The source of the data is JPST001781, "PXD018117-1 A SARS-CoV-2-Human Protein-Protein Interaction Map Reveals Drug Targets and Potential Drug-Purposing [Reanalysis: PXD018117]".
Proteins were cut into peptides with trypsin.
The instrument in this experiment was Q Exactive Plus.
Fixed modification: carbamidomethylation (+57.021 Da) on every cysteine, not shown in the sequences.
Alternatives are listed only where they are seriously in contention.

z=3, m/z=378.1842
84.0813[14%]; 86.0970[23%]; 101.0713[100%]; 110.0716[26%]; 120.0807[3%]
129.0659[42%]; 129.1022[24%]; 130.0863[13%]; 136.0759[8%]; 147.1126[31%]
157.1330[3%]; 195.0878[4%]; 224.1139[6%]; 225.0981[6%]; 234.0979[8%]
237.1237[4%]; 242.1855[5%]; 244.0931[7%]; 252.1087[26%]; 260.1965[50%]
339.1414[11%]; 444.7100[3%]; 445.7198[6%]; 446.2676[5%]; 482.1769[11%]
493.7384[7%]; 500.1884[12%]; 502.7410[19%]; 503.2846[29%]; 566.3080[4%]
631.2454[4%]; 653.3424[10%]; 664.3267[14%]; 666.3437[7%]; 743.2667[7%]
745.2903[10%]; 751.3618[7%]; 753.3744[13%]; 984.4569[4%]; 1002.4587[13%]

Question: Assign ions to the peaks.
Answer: 84.0813 [immonium K-NH3]; 86.0970 [immonium L/I]; 101.0713 [a2]; 110.0716 [immonium H]; 129.0659 [b2]; 129.1022 [y1-H2O]; 130.0863 [y1-NH3]; 136.0759 [immonium Y]; 147.1126 [y1]; 195.0878 [internal-GH]; 225.0981 [b4-H2O]; 242.1855 [y2-H2O]; 244.0931 [internal-GAD]; 252.1087 [internal-GGH]; 260.1965 [y2]; 339.1414 [internal-GGHS]; 445.7198 [y8 2+]; 446.2676 [y4]; 493.7384 [y10-H2O 2+]; 502.7410 [y10 2+]; 503.2846 [y5]; 666.3437 [y6]; 753.3744 [y7]

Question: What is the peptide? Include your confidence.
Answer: GAGGHSYGADLK
Confidence: very high